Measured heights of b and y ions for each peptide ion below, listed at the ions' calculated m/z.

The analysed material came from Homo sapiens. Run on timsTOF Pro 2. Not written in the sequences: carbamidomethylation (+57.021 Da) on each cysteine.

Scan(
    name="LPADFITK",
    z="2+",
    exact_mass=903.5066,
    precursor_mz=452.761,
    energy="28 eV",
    peaks=[(248.160, 337, "y2"), (397.208, 215, "b4"), (508.313, 364, "y4"), (544.277, 266, "b5"), (623.340, 517, "y5"), (694.377, 999, "y6"), (791.430, 576, "y7")]
)

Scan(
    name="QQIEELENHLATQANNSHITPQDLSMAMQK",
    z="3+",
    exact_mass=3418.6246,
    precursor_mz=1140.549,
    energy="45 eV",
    peaks=[(275.171, 418, "y2"), (477.249, 170, "y4"), (695.321, 536, "y6"), (741.378, 548, "b6"), (870.420, 509, "b7"), (923.432, 294, "y8"), (1029.485, 274, "b18++"), (1086.027, 986, "b19++"), (1093.520, 875, "y20++"), (1121.522, 294, "b9"), (1136.551, 751, "b20++"), (1148.544, 379, "y10"), (1150.062, 999, "y21++"), (1249.592, 477, "y11"), (1305.643, 372, "b11"), (1507.717, 666, "b27++")]
)

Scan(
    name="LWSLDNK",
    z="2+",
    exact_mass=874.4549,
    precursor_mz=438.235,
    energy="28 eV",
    peaks=[(376.183, 740, "y3"), (387.203, 887, "b3"), (489.267, 999, "y4"), (576.299, 629, "y5"), (762.378, 176, "y6")]
)

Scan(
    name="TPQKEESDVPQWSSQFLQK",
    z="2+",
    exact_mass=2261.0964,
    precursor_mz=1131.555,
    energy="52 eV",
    peaks=[(388.255, 728, "y3"), (455.261, 533, "b4"), (584.304, 449, "b5"), (663.382, 999, "y5"), (800.378, 491, "b7"), (837.446, 457, "y7"), (915.405, 889, "b8"), (1014.474, 677, "b9"), (1111.527, 229, "b10"), (1248.637, 508, "y10")]
)

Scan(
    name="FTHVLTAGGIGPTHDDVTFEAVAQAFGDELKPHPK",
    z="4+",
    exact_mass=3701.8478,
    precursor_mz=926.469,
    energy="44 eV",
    peaks=[(386.182, 690, "b3"), (478.277, 999, "y4"), (482.267, 465, "y8++"), (485.251, 367, "b4"), (499.277, 374, "b10++"), (584.311, 47, "y10++"), (598.335, 312, "b5"), (606.372, 501, "y5"), (619.830, 897, "y11++"), (683.859, 414, "y12++"), (695.367, 323, "b14++"), (699.382, 570, "b6"), (719.378, 941, "y13++"), (719.456, 316, "y6"), (770.420, 138, "b7"), (804.431, 447, "y15++"), (810.394, 189, "b16++"), (827.441, 327, "b8"), (848.499, 447, "y7"), (859.928, 440, "b17++"), (884.462, 91, "b9"), (910.452, 374, "b18++"), (963.526, 381, "y8"), (983.987, 614, "b19++"), (993.010, 312, "y18++"), (997.547, 549, "b10"), (1020.547, 338, "y9"), (1042.544, 283, "y19++"), (1048.508, 91, "b20++"), (1054.568, 120, "b11"), (1084.026, 854, "b21++"), (1100.058, 334, "y20++"), (1133.561, 240, "b22++"), (1157.571, 254, "y21++"), (1167.616, 454, "y10"), (1169.079, 269, "b23++"), (1233.108, 443, "b24++"), (1238.653, 407, "y11"), (1252.668, 294, "b13"), (1325.151, 363, "y24++"), (1366.711, 443, "y12"), (1437.749, 207, "y13"), (1438.714, 156, "y27++")]
)

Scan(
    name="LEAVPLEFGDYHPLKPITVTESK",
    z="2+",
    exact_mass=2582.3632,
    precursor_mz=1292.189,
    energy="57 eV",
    peaks=[(314.171, 879, "b3"), (413.239, 839, "b4"), (510.292, 999, "b5"), (664.351, 859, "y6"), (752.419, 709, "b7"), (874.488, 959, "y8"), (1512.842, 719, "y13")]
)

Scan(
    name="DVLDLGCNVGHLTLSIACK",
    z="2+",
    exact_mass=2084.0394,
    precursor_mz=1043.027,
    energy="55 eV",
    peaks=[(307.143, 871, "y2"), (378.181, 571, "y3"), (443.214, 970, "b4"), (556.298, 143, "b5"), (578.297, 564, "y5"), (613.319, 549, "b6"), (691.381, 557, "y6"), (773.350, 742, "b7"), (792.428, 421, "y7"), (905.512, 307, "y8"), (986.461, 557, "b9"), (1042.571, 999, "y9"), (1099.593, 792, "y10"), (1529.756, 485, "y14")]
)